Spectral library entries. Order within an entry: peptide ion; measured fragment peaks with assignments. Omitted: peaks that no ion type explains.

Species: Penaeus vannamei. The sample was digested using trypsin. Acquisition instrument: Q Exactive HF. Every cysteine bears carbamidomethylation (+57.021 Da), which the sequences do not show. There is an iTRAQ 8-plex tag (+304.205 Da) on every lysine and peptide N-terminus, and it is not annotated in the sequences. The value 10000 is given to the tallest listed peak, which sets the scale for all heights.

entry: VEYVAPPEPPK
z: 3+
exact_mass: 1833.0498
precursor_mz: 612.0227
Peak m/z;rel. int.;assignment
102.055;1847;immonium E
136.076;7196;immonium Y
274.687;2913;y(2)^2
323.215;10000;y(3)^2
324.156;3300;internal PPE
376.286;904;a(1)
404.278;7613;b(1)
451.315;9268;y(1)
484.788;6383;y(6)^2
533.324;3928;b(2)
548.370;4274;y(2)
645.422;5417;y(3)
668.385;1178;a(3)
696.385;6702;b(3)
795.453;4557;b(4)
866.493;4519;b(5)
871.515;1118;y(5)
968.579;1043;y(6)
END
Assignment confidence: very strong

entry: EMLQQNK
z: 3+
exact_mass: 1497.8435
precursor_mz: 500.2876
Peak m/z;rel. int.;assignment
101.071;2735;immonium Q
104.053;1891;immonium M
217.135;929;internal ML-CO
242.149;1151;internal LQ
243.108;194;internal QN
245.130;531;internal ML
257.124;354;internal QQ
283.183;327;y(2)^2
305.210;2516;whole tag
406.257;466;a(1)
434.253;10000;b(1)
451.316;4083;y(1)
537.299;1666;a(2)
547.278;346;b(2)-H2O
548.333;527;y(2)-NH3
650.381;1297;a(3)
675.405;690;y(3)-H2O
676.389;1654;y(3)-NH3
678.377;4325;b(3)
693.420;1314;y(3)
778.441;221;a(4)
804.443;777;y(4)-NH3
806.435;1558;b(4)
821.476;305;y(4)
END
Assignment confidence: very strong